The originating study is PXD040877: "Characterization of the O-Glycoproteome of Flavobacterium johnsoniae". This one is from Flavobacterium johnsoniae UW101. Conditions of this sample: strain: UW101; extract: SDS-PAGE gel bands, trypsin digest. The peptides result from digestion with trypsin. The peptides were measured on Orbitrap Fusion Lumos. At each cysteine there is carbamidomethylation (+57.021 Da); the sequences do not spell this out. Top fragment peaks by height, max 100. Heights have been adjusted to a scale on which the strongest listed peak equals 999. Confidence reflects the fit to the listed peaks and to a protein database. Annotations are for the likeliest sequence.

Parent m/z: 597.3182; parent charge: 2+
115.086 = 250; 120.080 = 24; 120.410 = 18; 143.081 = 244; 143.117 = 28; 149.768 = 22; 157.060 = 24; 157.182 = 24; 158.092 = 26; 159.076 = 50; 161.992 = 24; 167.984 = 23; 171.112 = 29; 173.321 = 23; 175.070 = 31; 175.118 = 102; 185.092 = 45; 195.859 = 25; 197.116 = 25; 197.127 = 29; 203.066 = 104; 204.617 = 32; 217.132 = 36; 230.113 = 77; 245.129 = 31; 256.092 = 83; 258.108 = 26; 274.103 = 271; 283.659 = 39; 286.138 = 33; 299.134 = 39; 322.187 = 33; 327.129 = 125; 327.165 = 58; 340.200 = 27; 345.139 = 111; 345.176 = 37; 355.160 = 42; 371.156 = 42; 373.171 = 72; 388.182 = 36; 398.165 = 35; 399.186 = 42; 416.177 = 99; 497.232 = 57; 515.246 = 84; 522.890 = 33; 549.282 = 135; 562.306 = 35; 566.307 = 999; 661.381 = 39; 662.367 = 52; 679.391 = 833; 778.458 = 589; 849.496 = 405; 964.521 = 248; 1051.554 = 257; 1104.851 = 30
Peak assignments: 175.118 = y_1 +R | 322.187 = y_2 +F | 566.307 = y_4 +PF | 679.391 = y_5 +L | 340.200 = y_5 2+ | 778.458 = y_6 +V | 849.496 = y_7 +A | 964.521 = y_8 +D | 1051.554 = y_9 +S | 143.081 = b_2 +AA | 230.113 = b_3 +S | 345.139 = b_4 +D | 416.177 = b_5 +A | 515.246 = b_6 +V | 158.092 = y_1-NH3 | 549.282 = y_4-NH3 | 662.367 = y_5-NH3 | 327.129 = b_4-H2O | 398.165 = b_5-H2O | 497.232 = b_6-H2O | 115.086 = a_2 | 388.182 = a_5 | 143.117 = internal AV-CO | 159.076 = internal AS | 171.112 = internal AV | 175.070 = internal SD-CO | 203.066 = internal SD | 217.132 = internal PF-CO | 245.129 = internal PF | 256.092 = internal ASD-H2O | 274.103 = internal ASD | 286.138 = internal DAV | 373.171 = internal SDAV | 120.080 = immonium F
Sequences that fit: {"AASDAVLPFFR": "almost certain"}
Modifications: none
Elemental formula: C56H84N14O15
Error: -1.9 ppm
Bond coverage: 8 of 10
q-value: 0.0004
From protein: SusC-like TonB-dependent receptor (Fjoh_4814, A5FAF5)
Species: Flavobacterium johnsoniae
Neutral mass: 1192.622 Da
Termini: one end was not made by the enzyme